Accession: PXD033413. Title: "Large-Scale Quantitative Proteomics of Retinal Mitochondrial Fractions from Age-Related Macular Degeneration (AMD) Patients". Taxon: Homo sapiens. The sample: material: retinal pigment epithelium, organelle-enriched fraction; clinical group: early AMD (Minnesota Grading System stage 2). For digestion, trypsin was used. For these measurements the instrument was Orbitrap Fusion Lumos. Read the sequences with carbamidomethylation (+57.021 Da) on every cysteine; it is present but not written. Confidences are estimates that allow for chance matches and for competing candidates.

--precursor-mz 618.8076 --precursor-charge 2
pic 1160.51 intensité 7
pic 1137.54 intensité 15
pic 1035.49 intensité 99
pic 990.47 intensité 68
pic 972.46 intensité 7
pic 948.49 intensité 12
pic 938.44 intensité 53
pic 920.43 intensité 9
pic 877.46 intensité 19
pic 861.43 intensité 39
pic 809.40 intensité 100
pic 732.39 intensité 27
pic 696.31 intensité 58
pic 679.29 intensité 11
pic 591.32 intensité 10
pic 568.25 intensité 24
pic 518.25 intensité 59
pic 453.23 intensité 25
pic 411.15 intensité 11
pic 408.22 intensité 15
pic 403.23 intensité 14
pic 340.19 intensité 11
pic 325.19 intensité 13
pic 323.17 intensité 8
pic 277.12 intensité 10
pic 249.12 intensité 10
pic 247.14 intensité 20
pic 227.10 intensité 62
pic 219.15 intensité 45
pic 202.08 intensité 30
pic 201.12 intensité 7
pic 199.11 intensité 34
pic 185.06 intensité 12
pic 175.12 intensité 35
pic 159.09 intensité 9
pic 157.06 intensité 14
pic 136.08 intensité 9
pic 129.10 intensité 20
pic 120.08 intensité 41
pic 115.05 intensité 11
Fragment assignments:
| m/z | ion |
|---|---|
| 120.08 | imm F |
| 175.12 | y1 |
| 219.15 | a2 |
| 247.14 | b2 |
| 403.23 | y3 |
| 518.25 | y4 |
| 732.39 | y6 |
| 861.43 | y7 |
| 972.46 | y8-H2O |
| 990.47 | y8 |
| 1137.54 | y9 |
Best match: VFEELTDVER, 0.99
Formula: C54H85N13O20
Calculated mass: 1235.6034 Da
From protein: Cone cGMP-specific 3',5'-cyclic phosphodiesterase subunit alpha' (PDE6C, P51160)
Position in protein: 250-259
Probable second peptide in the scan: SNPEIQDFMR/2 at m/z 618.79, with b2 202.08, y3 453.23, y4 568.25, y5 696.31, y6 809.40, y7 938.44, y8 1035.49